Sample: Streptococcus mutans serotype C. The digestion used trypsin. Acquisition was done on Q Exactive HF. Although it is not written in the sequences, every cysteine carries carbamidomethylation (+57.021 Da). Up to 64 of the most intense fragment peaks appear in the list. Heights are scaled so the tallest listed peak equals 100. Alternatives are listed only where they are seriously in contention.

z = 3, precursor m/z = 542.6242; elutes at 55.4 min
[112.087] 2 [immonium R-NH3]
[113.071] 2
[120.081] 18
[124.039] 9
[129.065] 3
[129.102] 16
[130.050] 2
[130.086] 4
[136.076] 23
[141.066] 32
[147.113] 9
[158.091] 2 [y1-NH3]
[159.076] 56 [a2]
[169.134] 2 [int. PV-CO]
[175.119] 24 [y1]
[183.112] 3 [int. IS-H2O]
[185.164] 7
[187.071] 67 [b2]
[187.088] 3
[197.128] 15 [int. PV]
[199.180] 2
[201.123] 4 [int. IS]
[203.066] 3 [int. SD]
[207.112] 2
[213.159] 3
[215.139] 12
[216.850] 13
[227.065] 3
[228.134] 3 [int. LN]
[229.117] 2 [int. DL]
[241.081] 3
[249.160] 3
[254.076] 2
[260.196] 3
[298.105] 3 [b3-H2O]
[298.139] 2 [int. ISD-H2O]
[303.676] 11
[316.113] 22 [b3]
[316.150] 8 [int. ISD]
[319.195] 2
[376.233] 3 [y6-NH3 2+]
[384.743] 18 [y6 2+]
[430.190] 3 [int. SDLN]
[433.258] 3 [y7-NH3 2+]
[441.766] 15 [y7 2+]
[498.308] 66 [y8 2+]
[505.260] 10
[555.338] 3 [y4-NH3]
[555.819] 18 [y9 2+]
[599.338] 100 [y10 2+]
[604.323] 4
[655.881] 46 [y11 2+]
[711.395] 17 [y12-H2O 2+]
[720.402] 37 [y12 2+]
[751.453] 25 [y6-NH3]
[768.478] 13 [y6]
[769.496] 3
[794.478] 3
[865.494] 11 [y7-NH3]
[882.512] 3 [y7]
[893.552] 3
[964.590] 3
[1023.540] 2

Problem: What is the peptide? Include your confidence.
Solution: GEEISDLNPVQLRR
Est. probability: 0.99